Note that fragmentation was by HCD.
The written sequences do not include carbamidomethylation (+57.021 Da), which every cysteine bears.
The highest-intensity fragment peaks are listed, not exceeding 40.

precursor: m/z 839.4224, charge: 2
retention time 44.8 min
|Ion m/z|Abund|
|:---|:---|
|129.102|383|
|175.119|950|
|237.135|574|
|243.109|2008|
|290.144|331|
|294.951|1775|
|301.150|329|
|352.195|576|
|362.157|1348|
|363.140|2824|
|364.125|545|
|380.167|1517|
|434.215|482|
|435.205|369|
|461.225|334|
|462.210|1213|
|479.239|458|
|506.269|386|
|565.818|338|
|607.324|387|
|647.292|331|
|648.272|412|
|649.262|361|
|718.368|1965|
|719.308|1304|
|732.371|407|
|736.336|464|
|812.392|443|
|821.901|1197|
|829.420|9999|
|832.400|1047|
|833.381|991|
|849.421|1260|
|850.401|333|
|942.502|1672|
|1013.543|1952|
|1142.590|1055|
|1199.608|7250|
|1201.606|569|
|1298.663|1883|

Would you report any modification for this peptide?
No modifications to list.

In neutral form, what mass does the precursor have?
Mass (neutral) 1676.830 Da, computed as (m/z − 1.00728) × 2.

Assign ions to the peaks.
175.119 y1 +R, 732.371 y6, 829.420 y7 +P, 942.502 y8 +L, 1013.543 y9 +A, 1142.590 y10 +E, 1199.608 y11 +G, 1298.663 y12 +V, 718.368 y13^2 +H, 243.109 b2 +QN, 380.167 b3 +H, 479.239 b4 +V, 736.336 b7 +GEA, 849.421 b8 +L, 812.392 y7-17, 362.157 b3-18, 363.140 b3-17, 461.225 b4-18, 462.210 b4-17, 647.292 b6-18, 648.272 b6-17, 719.308 b7-17, 832.400 b8-17, 237.135 internal HV

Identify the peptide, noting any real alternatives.
QNHVGEALPPEMVTR
Probability correct: 0.99

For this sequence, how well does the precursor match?
Referenced to the computed m/z of 839.4225, the error is -0.1 ppm.

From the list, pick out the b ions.
b2, b3, b4, b7 and b8.

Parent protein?
MTOR-associated protein MEAK7 (MEAK7, Q6P9B6), residues 51 to 65.